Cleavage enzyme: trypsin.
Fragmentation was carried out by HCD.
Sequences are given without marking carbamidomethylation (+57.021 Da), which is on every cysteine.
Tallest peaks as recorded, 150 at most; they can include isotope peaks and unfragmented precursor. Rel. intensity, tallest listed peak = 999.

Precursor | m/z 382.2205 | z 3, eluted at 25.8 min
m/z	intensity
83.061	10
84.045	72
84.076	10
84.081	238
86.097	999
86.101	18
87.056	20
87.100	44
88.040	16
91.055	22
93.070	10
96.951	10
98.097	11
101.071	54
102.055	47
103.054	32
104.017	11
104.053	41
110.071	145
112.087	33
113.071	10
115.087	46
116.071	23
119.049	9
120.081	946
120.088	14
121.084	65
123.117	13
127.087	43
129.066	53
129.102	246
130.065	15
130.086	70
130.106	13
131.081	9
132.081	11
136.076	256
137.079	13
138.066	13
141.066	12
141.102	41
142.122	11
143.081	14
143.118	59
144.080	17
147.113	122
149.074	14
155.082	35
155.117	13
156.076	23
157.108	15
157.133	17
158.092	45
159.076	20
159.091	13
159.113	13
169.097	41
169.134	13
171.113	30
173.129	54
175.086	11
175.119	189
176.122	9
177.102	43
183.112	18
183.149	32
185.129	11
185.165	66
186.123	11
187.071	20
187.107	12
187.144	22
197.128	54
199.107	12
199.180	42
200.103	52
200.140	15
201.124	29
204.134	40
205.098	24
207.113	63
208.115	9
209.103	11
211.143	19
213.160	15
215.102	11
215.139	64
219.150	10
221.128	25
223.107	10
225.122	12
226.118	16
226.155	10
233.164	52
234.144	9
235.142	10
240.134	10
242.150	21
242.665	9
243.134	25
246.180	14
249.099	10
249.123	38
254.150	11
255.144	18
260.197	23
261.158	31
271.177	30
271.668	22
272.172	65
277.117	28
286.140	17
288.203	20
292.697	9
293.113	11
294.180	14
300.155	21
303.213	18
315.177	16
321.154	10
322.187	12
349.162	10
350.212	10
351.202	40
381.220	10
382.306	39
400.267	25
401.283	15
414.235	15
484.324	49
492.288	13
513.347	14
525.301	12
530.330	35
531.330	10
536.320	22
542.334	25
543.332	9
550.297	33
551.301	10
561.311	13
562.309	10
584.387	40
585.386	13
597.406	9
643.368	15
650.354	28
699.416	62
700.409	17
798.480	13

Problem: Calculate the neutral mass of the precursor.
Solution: 1143.640 Da, calculated as (m/z − 1.00728) × 3.

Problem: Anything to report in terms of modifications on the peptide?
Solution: None.

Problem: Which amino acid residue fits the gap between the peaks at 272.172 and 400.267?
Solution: Observed 128.095, residue mass 128.095, matched to lysine (K).

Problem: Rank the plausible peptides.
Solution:
* FGAAVDALKPR [near certain]

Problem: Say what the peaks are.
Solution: 84.081 imm. K-NH3; 86.097 imm. L/I; 87.100 imm. L/I isotope; 88.040 imm. D; 101.071 internal GA-CO; 112.087 imm. R-NH3; 115.087 internal AA-CO; 120.081 imm. F; 121.084 imm. F isotope; 129.066 internal GA; 143.081 internal AA; 143.118 internal AV-CO; 157.108 y1-H2O; 157.133 internal AL-CO; 158.092 y1-NH3; 159.076 internal DA-CO; 171.113 internal AV; 175.119 y1; 176.122 y1 isotope; 177.102 a2; 185.129 internal AL; 187.071 internal DA; 187.107 internal VD-CO; 200.103 internal GAA; 205.098 b2; 215.102 internal VD; 226.155 internal KP; 242.150 internal AAV; 255.144 y2-NH3; 272.172 y2; 286.140 internal AVD; 292.697 y5++; 300.155 internal DAL; 350.212 y6++; 400.267 y3; 513.347 y4; 584.387 y5; 585.386 y5 isotope; 699.416 y6; 798.480 y7

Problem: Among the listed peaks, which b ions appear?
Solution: b2.